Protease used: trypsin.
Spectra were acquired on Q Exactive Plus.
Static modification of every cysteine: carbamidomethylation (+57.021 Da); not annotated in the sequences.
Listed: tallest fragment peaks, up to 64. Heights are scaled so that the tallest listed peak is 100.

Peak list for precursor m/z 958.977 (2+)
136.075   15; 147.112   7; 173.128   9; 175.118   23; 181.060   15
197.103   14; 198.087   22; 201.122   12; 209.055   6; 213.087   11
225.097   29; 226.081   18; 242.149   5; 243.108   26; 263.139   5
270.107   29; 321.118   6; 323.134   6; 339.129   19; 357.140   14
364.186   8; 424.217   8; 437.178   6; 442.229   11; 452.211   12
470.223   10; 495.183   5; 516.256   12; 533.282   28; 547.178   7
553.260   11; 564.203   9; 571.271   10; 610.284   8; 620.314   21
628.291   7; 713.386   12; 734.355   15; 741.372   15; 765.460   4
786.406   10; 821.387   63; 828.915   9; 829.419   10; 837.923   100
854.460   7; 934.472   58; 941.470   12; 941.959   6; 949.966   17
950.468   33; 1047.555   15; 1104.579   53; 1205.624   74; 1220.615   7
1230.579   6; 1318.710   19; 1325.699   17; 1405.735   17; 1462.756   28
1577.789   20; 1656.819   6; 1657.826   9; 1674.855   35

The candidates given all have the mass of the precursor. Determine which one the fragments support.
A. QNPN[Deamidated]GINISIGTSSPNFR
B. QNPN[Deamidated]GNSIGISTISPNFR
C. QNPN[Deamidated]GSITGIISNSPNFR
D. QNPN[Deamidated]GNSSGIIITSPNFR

Answer: C (QNPN[Deamidated]GSITGIISNSPNFR). Matched b and y ions by option: 9 for A, 9 for B, 15 for C and 9 for D.

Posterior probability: 99%
What each peak is: int. SI-CO = 173.128 | y1 = 175.118 | int. SI = 201.122 | int. PN[Deamidated] = 213.087 | b2-H2O = 225.097 | b2-NH3 = 226.081 | b2 = 243.108 | int. PN[Deamidated]G = 270.107 | b3-NH3 = 323.134 | int. PN[Deamidated]GS = 357.140 | b4-H2O = 437.178 | int. PN[Deamidated]GSI = 470.223 | b5-NH3 = 495.183 | y4-NH3 = 516.256 | y4 = 533.282 | int. PN[Deamidated]GSIT = 571.271 | y5 = 620.314 | y6 = 734.355 | y7 = 821.387 | y16-H2O^2+ = 828.915 | y16-H2O^2+ isotope = 829.419 | y16^2+ = 837.923 | y8 = 934.472 | precursor-H2O^2+ = 949.966 | precursor-NH3^2+ = 950.468 | y9 = 1047.555 | y10 = 1104.579 | y11 = 1205.624 | y12 = 1318.710 | y13 = 1405.735 | y14 = 1462.756 | y15 = 1577.789 | y16-H2O = 1656.819 | y16-NH3 = 1657.826